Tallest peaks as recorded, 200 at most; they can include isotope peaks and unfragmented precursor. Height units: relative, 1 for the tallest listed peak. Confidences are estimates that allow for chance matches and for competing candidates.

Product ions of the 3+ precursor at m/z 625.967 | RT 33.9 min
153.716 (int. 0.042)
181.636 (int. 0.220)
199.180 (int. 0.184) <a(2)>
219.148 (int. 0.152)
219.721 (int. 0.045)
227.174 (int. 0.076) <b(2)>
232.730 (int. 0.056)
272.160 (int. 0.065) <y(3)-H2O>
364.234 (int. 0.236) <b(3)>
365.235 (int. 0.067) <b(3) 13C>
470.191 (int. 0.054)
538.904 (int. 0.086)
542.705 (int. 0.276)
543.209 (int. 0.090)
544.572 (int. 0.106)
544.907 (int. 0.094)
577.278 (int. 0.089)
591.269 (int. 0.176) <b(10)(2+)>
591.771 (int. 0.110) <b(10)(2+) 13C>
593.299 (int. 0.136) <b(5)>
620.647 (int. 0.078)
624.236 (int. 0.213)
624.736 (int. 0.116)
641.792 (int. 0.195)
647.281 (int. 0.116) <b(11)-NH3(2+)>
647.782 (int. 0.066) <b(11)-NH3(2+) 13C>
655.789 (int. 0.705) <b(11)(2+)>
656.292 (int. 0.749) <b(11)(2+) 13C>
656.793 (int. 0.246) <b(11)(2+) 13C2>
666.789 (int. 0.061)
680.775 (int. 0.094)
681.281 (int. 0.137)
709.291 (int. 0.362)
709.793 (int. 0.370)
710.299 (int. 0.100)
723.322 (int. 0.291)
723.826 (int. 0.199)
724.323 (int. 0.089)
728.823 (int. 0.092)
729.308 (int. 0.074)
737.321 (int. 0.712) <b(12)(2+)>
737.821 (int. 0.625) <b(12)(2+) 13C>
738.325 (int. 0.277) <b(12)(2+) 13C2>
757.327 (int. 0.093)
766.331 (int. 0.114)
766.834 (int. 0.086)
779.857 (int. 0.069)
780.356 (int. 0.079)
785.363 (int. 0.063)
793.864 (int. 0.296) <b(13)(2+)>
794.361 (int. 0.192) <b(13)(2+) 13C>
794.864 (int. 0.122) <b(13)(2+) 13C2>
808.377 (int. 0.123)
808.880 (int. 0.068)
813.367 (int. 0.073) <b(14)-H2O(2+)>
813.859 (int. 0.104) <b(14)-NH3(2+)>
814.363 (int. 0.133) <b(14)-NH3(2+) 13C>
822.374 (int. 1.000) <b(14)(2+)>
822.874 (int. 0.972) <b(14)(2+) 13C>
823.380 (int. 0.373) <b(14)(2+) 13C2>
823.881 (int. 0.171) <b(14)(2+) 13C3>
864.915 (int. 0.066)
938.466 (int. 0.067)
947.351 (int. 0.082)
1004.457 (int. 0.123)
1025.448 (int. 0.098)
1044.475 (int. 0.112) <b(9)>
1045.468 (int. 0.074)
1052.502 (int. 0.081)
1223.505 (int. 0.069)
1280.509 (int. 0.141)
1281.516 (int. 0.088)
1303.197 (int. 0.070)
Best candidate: LIHNDSSYNHEYLGIT
Chance of being right: 0.99
Other possibilities: none in contention
Mods: none
Chemical formula: C83H122N22O28
Calculated mass: 1874.8799 Da
Intensity explained: 60%
Protein match: Aspartate aminotransferase, cytoplasmic (AAT2, P23542)
Position in protein: 59-74
Taxon: Saccharomyces cerevisiae
Precursor neutral mass: 1874.879 Da

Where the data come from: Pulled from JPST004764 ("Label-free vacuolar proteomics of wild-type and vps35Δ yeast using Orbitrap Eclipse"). The sample was prepared from Saccharomyces cerevisiae. Sample conditions: strain: BY4741; material: isolated vacuoles; genotype: wild type; time: stationary phase. Proteins were proteolysed with trypsin. Acquired on Orbitrap Eclipse with HCD.